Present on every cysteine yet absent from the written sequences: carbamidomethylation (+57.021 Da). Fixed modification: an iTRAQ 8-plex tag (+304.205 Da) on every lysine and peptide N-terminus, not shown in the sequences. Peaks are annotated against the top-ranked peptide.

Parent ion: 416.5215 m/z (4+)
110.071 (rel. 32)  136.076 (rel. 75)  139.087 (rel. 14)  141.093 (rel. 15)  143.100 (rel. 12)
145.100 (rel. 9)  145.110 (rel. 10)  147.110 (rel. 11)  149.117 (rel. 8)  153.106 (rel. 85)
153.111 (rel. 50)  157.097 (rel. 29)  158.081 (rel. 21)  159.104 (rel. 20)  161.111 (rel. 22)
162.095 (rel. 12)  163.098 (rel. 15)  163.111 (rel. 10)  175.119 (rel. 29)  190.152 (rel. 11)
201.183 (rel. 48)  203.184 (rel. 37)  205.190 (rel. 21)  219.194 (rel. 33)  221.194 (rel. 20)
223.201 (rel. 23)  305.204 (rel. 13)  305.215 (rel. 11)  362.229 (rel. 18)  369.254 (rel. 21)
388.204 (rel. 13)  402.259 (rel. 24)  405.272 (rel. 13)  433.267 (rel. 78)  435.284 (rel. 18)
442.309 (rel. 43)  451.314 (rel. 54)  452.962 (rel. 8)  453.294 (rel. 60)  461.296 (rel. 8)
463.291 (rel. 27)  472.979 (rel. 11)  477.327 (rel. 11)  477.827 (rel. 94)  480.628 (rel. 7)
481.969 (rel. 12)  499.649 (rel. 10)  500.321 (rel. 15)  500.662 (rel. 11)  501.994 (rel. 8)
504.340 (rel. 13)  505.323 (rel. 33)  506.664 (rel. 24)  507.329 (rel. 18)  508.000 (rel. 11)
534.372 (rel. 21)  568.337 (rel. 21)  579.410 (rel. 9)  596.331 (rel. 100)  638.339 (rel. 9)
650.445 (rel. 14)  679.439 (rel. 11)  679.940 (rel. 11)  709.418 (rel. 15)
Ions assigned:
- 596.331: b3
- 477.827: y3^2
- 433.267: b2
- 136.076: imm. Y
- 451.314: y1
- 442.309: y2^2
- 568.337: a3
- 534.372: y4^2
- 362.229: b1
- 709.418: b4
- 405.272: a2
- 305.215: tag ion
Best hit: GAYIAKK (0.99)
Elemental formula: C56[13C]21H131N18[15N]3O18
Monoisotopic mass: 1662.0597 Da
Precursor mass error: -1.7 ppm
Measured neutral mass: 1662.057 Da
Stretches of unproven order: none

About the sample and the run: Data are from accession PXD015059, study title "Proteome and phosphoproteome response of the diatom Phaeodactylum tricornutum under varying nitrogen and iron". The sample under study is from Phaeodactylum tricornutum. Recorded for this sample: material: cells; fraction: fraction 1. The instrument in this experiment was LTQ Orbitrap Velos.